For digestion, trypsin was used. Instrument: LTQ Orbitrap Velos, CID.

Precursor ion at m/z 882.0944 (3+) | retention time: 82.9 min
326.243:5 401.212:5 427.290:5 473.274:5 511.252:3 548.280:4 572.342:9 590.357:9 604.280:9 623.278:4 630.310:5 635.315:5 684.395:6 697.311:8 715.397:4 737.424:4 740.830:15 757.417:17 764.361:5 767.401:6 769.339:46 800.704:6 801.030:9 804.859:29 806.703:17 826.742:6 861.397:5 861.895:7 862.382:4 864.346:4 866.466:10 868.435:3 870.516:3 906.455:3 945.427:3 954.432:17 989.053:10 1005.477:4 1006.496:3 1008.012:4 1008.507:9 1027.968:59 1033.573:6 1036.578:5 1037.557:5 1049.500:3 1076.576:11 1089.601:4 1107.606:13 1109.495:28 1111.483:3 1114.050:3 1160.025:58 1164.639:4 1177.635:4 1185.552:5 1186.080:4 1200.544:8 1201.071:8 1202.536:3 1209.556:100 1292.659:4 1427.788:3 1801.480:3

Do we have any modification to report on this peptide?
No reportable modification.

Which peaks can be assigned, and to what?
401.21 y3, 548.28 y4, 635.32 y5, 764.36 y6, 511.25 y8^2, 604.28 y10^2, 697.31 y12^2, 740.83 y13^2, 769.34 y14^2, 804.86 y15^2, 861.40 y16^2, 954.43 y18^2, 1027.97 y19^2, 1109.50 y20^2, 1160.03 y21^2, 1209.56 y22^2, 806.70 y22^3, 326.24 b3, 427.29 b4, 590.36 b5, 737.42 b6, 866.47 b7, 1036.58 b9, 1107.61 b10, 1164.64 b11, 1005.48 b19^2, 945.43 y18-H2O^2, 1200.54 y22-H2O^2, 572.34 b5-H2O, 1089.60 b10-H2O, 861.90 y16^2 M+1

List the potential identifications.
#1 LIVTYFEGLAGSGEGEKEESFPER, 99%